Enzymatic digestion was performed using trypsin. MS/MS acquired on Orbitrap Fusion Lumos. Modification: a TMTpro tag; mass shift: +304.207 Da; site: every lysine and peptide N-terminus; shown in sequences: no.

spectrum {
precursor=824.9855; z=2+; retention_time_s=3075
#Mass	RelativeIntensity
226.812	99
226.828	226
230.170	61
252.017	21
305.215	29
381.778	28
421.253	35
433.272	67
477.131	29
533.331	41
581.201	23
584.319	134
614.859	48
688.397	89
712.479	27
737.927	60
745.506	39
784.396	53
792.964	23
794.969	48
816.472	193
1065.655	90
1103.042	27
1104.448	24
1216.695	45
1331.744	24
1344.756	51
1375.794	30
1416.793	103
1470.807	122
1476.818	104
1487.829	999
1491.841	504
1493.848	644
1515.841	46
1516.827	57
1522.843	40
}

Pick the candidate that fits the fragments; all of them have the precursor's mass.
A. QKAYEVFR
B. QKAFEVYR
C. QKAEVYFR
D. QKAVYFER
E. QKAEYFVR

The answer is E.

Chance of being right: 99%
Marked peaks: 421.253 -> y3, 584.319 -> y4, 784.396 -> y6, 1216.695 -> y7, 433.272 -> b1, 1065.655 -> b4, 533.331 -> b4++, 614.859 -> b5++, 1375.794 -> b6, 688.397 -> b6++, 737.927 -> b7++, 816.472 -> precursor-NH3++, 305.215 -> whole tag